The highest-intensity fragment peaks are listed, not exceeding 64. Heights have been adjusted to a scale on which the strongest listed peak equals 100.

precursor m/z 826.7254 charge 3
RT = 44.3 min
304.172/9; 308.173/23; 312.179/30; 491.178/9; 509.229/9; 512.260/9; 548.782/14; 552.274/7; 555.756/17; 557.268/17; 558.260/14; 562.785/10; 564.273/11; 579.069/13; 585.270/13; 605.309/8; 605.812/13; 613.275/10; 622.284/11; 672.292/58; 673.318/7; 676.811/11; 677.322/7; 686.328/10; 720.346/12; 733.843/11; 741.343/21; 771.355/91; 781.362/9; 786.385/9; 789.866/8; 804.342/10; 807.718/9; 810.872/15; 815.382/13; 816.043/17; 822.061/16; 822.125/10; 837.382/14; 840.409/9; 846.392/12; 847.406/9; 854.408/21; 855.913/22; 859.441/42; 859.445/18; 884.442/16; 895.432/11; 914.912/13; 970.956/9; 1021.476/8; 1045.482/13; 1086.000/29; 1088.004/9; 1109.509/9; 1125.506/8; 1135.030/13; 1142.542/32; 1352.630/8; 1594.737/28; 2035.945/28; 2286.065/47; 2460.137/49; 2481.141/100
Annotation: 308.173 [b3], 312.179 [y2], 557.268 [y4], 672.292 [y5], 676.811 [b12^2], 771.355 [y6], 807.718 [y20^3], 837.382 [y14-NH3^2], 854.408 [b15^2], 859.441 [b8], 884.442 [y7], 895.432 [b16-NH3^2], 970.956 [y16^2], 1021.476 [y17^2], 1086.000 [y18^2], 1109.509 [y9-NH3], 1142.542 [y19^2], 1352.630 [b12], 1594.737 [b14], 2035.945 [b18], 2286.065 [b20-H2O]
Top hit: GHLETIHAYTNDQNLVDNMHR (confidence 99%)
Modifications: none
Chemical formula: C104H160N34O35S
Calculated monoisotopic mass: 2477.1506 Da
Mass error: +1.5 ppm
Matched intensity: 46%
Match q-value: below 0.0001
Precursor neutral mass: 2477.154 Da
Residues whose order the peaks leave open: I6-A8, Y9-D12, Q13-N14, H20-R21

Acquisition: In terms of species, the sample is from Flavobacterium johnsoniae. The protein sample was treated with trypsin for digestion. MS/MS acquired on timsTOF Pro.